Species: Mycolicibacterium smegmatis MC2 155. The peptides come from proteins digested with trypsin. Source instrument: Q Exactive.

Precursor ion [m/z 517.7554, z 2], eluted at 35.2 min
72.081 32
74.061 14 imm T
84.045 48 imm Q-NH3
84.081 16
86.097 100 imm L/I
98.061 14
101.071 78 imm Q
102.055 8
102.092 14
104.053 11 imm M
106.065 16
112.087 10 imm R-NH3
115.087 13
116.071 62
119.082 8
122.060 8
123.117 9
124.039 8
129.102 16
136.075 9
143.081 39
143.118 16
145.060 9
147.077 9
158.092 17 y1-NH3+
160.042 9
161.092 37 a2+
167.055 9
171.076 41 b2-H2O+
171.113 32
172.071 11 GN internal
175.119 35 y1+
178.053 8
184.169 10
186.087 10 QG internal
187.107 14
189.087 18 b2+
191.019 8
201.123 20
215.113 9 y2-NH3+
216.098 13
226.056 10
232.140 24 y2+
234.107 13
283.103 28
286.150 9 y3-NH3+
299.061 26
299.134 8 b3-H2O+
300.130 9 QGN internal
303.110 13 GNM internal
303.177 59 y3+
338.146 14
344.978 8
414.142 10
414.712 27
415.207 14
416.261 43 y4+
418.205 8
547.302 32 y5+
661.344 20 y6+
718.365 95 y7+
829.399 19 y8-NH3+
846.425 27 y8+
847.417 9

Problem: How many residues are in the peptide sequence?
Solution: Residue count: 10.

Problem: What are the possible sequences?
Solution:
#1 STQGNMIAGR (confidence 0.99)